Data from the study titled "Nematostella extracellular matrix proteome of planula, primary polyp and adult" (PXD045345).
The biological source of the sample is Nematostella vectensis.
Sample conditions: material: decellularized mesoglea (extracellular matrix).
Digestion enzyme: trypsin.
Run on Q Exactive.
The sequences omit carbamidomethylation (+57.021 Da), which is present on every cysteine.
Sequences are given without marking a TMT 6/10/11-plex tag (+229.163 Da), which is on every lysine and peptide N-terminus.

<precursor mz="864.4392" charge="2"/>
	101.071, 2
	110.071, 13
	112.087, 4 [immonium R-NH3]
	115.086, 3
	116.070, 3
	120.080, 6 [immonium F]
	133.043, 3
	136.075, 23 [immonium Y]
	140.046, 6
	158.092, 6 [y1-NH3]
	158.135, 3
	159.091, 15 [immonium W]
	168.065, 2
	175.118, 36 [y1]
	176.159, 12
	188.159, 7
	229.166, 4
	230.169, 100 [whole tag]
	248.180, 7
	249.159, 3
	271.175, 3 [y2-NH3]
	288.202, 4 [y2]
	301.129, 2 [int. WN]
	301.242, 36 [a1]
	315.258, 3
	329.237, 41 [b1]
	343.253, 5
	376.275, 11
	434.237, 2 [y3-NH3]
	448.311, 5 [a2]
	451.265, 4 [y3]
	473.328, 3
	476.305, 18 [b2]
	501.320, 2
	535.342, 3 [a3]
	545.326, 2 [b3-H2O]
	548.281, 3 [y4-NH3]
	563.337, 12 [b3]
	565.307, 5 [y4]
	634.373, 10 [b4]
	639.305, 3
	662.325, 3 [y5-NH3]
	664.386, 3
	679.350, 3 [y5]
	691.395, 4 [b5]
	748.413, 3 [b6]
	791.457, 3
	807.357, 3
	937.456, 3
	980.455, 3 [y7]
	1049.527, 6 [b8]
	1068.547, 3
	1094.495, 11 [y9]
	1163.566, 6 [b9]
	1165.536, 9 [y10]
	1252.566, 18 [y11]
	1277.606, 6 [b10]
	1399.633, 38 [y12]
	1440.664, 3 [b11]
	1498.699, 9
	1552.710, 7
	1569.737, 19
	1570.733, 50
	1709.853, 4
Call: VFSAGGDWNNYLR (confidence 99%)
Modifications: only the fixed ones
Chemical formula: C76[13C]4H115N20[15N]O22
Monoisotopic mass: 1726.8630 Da
Mass error: +0.5 ppm
Share of listed intensity explained: 70%
Backbone bonds with an ion: 11 of 12
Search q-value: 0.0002
Precursor neutral mass: 1726.864 Da
Residues whose order the peaks leave open: D7-W8